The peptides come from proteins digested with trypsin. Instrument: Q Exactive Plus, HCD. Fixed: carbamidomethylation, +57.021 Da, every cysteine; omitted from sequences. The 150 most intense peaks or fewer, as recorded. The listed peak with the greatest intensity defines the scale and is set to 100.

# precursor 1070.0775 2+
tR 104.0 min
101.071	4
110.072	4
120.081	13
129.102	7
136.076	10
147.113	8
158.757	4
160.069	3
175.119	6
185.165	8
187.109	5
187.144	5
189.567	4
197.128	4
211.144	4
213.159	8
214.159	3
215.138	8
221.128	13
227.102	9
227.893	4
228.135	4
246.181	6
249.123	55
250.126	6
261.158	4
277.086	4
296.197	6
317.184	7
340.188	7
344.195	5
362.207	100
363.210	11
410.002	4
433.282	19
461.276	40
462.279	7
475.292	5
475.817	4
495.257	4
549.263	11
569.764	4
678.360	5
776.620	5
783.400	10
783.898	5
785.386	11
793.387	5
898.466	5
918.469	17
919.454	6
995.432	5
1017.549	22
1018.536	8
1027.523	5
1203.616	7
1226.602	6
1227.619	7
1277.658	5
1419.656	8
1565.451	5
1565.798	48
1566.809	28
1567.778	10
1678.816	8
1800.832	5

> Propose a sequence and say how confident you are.
TFLVIPELAQELHVWTDK
Conf.: 99%

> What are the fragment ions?
y1 147.113
y4 549.263
y6 785.386
y7 898.466
y8 1027.523
y10 1226.602
y13 1565.798
y13++ 783.400
b2 249.123
b3 362.207
b4 461.276
y1-H2O 129.102
b3-H2O 344.195
a2 221.128
a4 433.282
internal LV-CO 185.165
internal IP 211.144
internal LV 213.159
internal PE 227.102
internal FL 261.158
internal IPE 340.188
Q immonium 101.071
H immonium 110.072
F immonium 120.081
b2 M+1 250.126
b3 M+1 363.210
b4 M+1 462.279
y13++ M+1 783.898
y13 M+1 1566.809